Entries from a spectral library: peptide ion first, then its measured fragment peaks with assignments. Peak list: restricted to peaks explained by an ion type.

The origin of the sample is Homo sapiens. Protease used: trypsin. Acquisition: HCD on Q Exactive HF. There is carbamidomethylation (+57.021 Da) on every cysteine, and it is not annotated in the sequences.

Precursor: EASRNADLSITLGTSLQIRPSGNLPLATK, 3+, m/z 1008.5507
'248.1606' '18' "y2"
'282.1804' '7' "int(PLA)"
'301.1143' '18' "int(NAD)"
'319.1967' '18' "y3"
'414.1981' '7' "int(NADL)"
'529.3342' '48' "y5"
'797.9661' '12' "y15(2+)"
'848.4908' '16' "y16(2+)"
'868.4932' '12' "y17-NH3(2+)"
'877.0029' '63' "y17(2+)"
'877.5031' '77' "y17(2+) 13C"
'933.5424' '28' "y18(2+)"
'975.5607' '15' "y19-NH3(2+)"
'984.0671' '75' "y19(2+)"
'984.5682' '100' "y19(2+) 13C"
'997.5712' '11' "y10"
'1040.6105' '28' "y20(2+)"
'1075.6136' '9' "y21-NH3(2+)"
'1084.1273' '54' "y21(2+)"
'1140.6733' '18' "y22(2+)"
'1153.6678' '11' "y11"
'1198.1823' '30' "y23(2+)"
'1438.7939' '13' "y28-H2O(2+)"
'1753.0048' '18' "y17"
How sure: 0.99